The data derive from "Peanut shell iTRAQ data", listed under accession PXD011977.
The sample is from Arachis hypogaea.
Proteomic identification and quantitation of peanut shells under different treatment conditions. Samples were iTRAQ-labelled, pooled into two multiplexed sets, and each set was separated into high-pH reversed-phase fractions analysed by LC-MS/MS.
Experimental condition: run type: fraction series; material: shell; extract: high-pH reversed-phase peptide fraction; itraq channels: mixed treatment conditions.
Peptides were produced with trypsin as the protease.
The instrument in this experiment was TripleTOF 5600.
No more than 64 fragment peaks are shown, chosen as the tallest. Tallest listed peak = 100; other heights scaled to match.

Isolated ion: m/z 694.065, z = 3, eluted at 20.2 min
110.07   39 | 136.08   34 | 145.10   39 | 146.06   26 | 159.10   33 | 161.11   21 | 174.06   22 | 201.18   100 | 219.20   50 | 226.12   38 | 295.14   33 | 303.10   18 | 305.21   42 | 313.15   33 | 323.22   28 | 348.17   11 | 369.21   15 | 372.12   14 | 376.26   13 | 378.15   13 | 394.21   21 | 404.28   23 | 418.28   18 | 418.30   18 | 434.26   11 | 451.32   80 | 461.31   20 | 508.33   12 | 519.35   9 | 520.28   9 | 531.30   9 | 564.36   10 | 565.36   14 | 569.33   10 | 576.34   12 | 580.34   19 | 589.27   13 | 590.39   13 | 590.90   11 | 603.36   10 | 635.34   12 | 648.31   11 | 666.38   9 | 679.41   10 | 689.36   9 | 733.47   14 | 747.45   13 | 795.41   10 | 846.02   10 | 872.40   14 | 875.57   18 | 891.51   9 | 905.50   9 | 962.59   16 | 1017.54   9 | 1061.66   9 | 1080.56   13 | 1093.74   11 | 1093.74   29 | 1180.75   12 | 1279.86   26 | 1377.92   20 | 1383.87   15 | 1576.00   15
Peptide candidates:
* [Acetyl]-MESPQSVVSPLK[iTRAQ8plex]K[iTRAQ8plex] | 99%
Chemical formula: C78[13C]14H158N22[15N]2O27S
Monoisotopic mass: 2079.1859 Da
Intensity explained: 29%
Bond coverage: 8 of 12
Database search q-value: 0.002
Precursor neutral mass: 2079.173 Da
Residues the ladder does not order: P4-Q5, S6-V7, P10-K12
Labelled peaks:
a1+	146.06
b1+	174.06
int(SPQ-H2O)	295.14
b2+	303.10
cleaved tag	305.21
int(SPQ)	313.15
b3-H2O+	372.12
y1+	451.32
y5++	590.90
y8++	733.47
y10++	846.02
y4+	1093.74
y6+	1279.86
y9-H2O+	1576.00